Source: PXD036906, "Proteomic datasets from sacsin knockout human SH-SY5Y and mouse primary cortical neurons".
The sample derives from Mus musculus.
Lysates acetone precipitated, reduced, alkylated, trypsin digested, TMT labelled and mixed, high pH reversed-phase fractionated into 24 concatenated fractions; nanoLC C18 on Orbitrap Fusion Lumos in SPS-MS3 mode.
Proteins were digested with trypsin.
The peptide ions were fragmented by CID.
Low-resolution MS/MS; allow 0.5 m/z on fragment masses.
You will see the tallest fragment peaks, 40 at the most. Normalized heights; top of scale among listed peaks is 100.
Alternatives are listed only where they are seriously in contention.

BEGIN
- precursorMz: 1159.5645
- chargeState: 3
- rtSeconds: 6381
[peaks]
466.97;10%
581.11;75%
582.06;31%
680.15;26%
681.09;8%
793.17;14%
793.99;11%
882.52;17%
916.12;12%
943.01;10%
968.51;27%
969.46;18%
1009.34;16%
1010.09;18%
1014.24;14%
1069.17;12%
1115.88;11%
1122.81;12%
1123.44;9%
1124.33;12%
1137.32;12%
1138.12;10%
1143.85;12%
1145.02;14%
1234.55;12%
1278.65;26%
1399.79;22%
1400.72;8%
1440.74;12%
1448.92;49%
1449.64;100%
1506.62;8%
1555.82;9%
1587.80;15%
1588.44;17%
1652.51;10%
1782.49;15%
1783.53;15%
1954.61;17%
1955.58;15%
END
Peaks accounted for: 466.97 -> y3, 581.11 -> y4, 680.15 -> y5, 793.17 -> y6, 1009.34 -> y8, 1137.32 -> y9, 1014.24 -> b7, 1234.55 -> b19^2+, 1448.92 -> b23^2+, 1506.62 -> y12-NH3, 1449.64 -> b10-NH3, 882.52 -> b13-H2O^2+, 968.51 -> b15-H2O^2+, 582.06 -> y4 iso1, 681.09 -> y5 iso1, 1138.12 -> y9 iso1
Best match: [+229.1629]-LVENTEVEC[+57.0215]YDSLTAC[+57.0215]LLQSELVNYER [highly likely, 90%]
Modifications: a TMT 6/10/11-plex tag on the N-terminus, carbamidomethylation on C9 and carbamidomethylation on C16 | Chemical formula: C146[13C]4H239N36[15N]O53S2 | Error: +0.8 ppm | Intensity explained: 56% | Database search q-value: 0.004 | Source protein: Tetratricopeptide repeat protein 9B (Ttc9b, Q9D6E4) | Residues: 127-153 | Species: Mus musculus